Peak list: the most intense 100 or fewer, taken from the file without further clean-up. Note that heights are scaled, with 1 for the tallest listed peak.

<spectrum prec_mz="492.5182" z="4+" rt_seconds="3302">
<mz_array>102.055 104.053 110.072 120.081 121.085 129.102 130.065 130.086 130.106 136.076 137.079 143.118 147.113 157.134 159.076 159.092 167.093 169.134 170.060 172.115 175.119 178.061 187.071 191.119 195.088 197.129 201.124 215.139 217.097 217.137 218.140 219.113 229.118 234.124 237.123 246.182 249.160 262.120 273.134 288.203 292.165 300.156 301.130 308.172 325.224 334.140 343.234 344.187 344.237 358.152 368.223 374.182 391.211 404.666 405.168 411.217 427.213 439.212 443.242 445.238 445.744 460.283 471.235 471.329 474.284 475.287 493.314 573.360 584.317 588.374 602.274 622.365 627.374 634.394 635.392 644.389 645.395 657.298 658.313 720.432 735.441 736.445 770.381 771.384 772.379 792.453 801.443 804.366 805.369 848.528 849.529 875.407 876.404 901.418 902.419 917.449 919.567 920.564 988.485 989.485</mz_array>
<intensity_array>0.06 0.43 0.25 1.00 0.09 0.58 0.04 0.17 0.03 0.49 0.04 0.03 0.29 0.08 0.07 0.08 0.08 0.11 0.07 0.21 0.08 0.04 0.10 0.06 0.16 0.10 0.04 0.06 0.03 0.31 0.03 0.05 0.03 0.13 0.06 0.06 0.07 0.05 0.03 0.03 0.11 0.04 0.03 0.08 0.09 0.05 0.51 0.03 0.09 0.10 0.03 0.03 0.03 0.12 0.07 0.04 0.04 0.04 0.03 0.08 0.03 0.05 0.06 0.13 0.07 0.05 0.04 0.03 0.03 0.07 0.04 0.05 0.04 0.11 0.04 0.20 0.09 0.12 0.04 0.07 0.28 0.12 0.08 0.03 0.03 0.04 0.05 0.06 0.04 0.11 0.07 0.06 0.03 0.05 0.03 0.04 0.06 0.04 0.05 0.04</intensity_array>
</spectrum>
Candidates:
#1 MIGHYLGEFALTYKPVK (99%)
Modified residues: none
Calculated mass: 1966.0386 Da
Precursor error: +2.6 ppm
Backbone bonds with an ion: 11 of 16
Neutral mass: 1966.044 Da
Specificity: one end was not made by the enzyme
Stretches of unproven order: M1-H4, L6-E8
Peaks accounted for: 120.081: F immonium | 129.102: y1-H2O | 343.234: y3 | 136.076: Y immonium | 104.053: M immonium | 217.137: a2 | 147.113: y1 | 735.441: y6 | 110.072: H immonium | 130.086: y1-NH3 | 195.088: int GH | 471.329: y4 | 736.445: y6 iso1 | 169.134: int PV-CO | 634.394: y5 | 848.528: y7 | 292.165: int YK | 197.129: int PV | 358.152: int GHY | 187.071: int GE | 344.237: y3 iso1 | 325.224: y3-H2O | 121.085: F immonium iso1 | 308.172: int IGH | 167.093: int GH-CO | 849.529: y7 iso1 | 159.076: int GE-CO | 471.235: int IGHY | 102.055: E immonium | 919.567: y8 | 246.182: y2 | 215.139: int LT | 191.119: int FA-CO | 219.113: int FA | 901.418: b8 | 334.140: int GEF | 460.283: y8^2 | 920.564: y8 iso1 | 602.274: b5 | 300.156: int LGE | 439.212: b4 | 137.079: Y immonium iso1 | 411.217: a4 | 635.392: y5 iso1 | 368.223: y6^2 | 218.140: a2 iso1 | 301.130: int HY | 130.106: y1-H2O iso1 | 273.134: int HY-CO | 902.419: b8 iso1

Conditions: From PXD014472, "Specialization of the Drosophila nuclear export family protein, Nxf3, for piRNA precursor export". The sample material stems from Drosophila melanogaster. Ovaries from about 100 w1118 flies lysed in RIPA buffer, Nxf3 immunoprecipitated with an antibody on protein A/G magnetic beads, trypsin-digested on beads, analysed on a Q Exactive HF and searched with SequestHT in Proteome Discoverer 2.2. Conditions of this sample: strain: w1118; material: ovary; genotype: wild type (control); time: 3-5 days old; treatment: Nxf3 immunoprecipitation; extract: anti-Nxf3 immunoprecipitate, on-bead trypsin digest. The digesting enzyme was trypsin. Tandem mass spectra were obtained on Q Exactive HF by means of HCD fragmentation.